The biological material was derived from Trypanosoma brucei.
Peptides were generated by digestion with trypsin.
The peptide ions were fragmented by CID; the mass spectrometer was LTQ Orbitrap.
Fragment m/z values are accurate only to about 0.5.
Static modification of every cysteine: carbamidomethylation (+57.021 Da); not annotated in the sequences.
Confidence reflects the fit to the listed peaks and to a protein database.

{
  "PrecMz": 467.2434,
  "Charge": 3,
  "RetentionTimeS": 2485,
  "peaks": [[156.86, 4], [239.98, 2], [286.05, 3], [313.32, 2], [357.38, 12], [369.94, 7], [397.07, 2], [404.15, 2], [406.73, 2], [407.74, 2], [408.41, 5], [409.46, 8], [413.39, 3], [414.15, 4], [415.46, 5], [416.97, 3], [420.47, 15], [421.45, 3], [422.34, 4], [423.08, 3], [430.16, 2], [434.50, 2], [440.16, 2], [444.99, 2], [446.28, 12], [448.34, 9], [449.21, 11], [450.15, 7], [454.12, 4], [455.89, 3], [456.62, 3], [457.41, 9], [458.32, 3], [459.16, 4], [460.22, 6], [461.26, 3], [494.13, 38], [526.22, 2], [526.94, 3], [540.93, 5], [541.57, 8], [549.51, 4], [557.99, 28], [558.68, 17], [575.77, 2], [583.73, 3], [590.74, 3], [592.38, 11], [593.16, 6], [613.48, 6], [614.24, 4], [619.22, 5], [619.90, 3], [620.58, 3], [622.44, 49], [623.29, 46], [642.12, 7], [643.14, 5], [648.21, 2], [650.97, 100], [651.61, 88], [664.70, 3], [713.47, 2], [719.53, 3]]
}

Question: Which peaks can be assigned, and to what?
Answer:
- y6++, 420.47
- y7++, 494.13
- y8++, 557.99
- y9++, 622.44
- y10++, 650.97
- b3, 286.05
- b4, 414.15

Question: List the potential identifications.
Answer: VGEQFTLM(ox)FRR
Conf.: 99%